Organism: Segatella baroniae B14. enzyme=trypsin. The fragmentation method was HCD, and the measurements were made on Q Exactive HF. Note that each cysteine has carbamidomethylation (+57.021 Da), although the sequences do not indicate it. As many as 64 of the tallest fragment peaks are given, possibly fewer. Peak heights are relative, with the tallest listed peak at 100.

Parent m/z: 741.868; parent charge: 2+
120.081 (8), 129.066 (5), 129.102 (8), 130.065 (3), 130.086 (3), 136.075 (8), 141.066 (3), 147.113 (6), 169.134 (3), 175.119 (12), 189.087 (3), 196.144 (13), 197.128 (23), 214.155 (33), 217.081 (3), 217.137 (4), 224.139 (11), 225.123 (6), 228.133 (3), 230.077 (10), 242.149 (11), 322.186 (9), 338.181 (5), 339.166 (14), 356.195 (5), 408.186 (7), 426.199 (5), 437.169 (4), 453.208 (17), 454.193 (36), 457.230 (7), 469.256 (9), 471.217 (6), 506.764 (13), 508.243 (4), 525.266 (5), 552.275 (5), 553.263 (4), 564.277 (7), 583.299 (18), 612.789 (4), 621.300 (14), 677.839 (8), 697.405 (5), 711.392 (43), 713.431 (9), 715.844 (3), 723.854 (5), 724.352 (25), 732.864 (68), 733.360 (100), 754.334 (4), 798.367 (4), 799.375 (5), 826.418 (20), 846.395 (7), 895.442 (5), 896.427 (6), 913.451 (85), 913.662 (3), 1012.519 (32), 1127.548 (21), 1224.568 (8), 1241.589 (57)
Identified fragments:
m/z 175.12: y1
m/z 322.19: y2
m/z 469.26: y3
m/z 583.30: y4
m/z 711.39: y5
m/z 826.42: y6
m/z 913.45: y7
m/z 457.23: y7^2
m/z 1012.52: y8
m/z 506.76: y8^2
m/z 1127.55: y9
m/z 564.28: y9^2
m/z 1241.59: y10
m/z 621.30: y10^2
m/z 677.84: y11^2
m/z 242.15: b2
m/z 356.20: b3
m/z 471.22: b4
m/z 895.44: y7-18
m/z 896.43: y7-17
m/z 1224.57: y10-17
m/z 612.79: y10-17^2
m/z 224.14: b2-18
m/z 225.12: b2-17
m/z 338.18: b3-18
m/z 339.17: b3-17
m/z 453.21: b4-18
m/z 454.19: b4-17
m/z 552.28: b5-18
m/z 553.26: b5-17
m/z 754.33: b7-18
m/z 214.16: a2
m/z 732.86: precursor-18^2
m/z 733.36: precursor-17^2
m/z 228.13: internal LN
m/z 230.08: internal ND
m/z 120.08: immonium F
Rank 1: QLNDVSDKNFFR
Estimated confidence: very high, 99%
Chemical formula: C65H99N19O21
Calculated monoisotopic mass: 1481.7263 Da
Share of listed intensity explained: 80%
Protein match: RagB/SusD domain protein (PBR_0102, D8E0Q2)
Location: 390-401
Organism: Segatella baroniae
Observed mass: 1481.721 Da